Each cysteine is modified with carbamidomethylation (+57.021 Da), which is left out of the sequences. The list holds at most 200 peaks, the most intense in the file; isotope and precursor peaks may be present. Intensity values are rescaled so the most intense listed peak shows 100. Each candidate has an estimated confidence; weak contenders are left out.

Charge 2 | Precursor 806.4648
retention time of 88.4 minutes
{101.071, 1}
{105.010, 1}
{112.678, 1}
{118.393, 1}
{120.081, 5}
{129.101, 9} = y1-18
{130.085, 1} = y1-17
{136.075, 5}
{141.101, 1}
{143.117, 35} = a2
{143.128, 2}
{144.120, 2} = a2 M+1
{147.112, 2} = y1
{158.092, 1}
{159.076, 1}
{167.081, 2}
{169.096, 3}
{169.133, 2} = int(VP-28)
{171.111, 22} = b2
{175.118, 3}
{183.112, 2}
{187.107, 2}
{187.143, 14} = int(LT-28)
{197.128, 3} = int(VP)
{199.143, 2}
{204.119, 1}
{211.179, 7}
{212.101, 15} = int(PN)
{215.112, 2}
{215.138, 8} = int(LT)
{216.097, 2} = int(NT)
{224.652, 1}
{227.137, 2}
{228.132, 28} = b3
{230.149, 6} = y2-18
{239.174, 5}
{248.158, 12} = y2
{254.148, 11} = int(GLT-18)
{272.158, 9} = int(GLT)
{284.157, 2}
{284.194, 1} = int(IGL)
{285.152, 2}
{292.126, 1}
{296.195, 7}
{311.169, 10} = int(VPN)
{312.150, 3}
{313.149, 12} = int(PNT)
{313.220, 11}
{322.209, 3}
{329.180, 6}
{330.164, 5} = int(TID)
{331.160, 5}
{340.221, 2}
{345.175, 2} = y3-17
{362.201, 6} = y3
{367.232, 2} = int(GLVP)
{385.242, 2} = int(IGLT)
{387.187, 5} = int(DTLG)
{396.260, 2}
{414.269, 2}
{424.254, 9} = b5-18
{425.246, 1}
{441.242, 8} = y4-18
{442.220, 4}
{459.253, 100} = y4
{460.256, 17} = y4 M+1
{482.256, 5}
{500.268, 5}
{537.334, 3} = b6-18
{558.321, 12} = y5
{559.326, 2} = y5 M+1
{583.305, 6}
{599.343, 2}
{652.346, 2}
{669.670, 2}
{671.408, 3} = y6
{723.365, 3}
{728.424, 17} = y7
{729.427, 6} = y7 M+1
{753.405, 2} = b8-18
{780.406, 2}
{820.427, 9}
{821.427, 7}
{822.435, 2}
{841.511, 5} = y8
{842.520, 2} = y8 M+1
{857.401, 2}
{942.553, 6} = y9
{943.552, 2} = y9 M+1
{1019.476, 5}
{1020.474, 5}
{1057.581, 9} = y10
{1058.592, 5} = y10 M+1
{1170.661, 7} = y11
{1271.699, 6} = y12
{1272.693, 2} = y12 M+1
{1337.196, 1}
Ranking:
1. GIGLTIDTLGLVPNTK, firm, 99%
Modifications: none
Chemical formula: C72H126N18O23
Mass error: -5.8 ppm
Cleavages seen: 14 of 15
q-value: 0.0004
From protein: Secreted protein (SCO6225, O86590)
Position in protein: 178-193
Species: Streptomyces coelicolor
Order not shown by the fragments: G1-I2

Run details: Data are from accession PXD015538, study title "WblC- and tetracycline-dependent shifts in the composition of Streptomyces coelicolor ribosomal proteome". The sample originates from Streptomyces coelicolor A3(2). Experimental condition: strain: A3(2); material: 70S ribosome fraction; genotype: wblC deletion mutant; treatment: tetracycline; dose: 0.25 µg/ml; time: 2 h. The proteins underwent trypsin digestion. Run on Q Exactive, fragmented with HCD.